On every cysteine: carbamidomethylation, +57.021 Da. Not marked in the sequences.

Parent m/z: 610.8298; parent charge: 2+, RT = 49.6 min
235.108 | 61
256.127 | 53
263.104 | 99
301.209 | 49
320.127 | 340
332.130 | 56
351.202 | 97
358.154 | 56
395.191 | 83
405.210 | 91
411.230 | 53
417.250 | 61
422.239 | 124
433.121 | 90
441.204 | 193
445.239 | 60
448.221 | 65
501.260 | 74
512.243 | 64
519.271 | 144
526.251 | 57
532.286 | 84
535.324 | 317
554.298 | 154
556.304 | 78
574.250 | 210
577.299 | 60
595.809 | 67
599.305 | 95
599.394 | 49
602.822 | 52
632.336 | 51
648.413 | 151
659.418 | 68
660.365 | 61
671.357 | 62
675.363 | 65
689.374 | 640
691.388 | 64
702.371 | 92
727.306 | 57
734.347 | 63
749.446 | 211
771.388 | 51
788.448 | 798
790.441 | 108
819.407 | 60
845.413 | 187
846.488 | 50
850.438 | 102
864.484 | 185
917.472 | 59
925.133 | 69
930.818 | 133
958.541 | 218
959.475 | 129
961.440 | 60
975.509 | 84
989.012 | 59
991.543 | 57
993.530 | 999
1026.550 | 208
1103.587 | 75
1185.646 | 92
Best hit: DFGIVGLGVMGR
Match confidence: 0.65
Also possible: something unlisted (confidence 0.35)
Identified fragments: a2 (235.108), b2 (263.104), b3 (320.127), int(FGIV) (417.250), y5 (519.271), b5 (532.286), y7 (689.374), b7 (702.371), y8 (788.448), y10 (958.541)

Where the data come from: Sample: Flavobacterium johnsoniae. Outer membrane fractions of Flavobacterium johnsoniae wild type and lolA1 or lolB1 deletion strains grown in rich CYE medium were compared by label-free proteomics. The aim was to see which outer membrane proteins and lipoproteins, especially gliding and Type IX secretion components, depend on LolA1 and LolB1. Digestion was done with trypsin. Instrument: timsTOF Pro.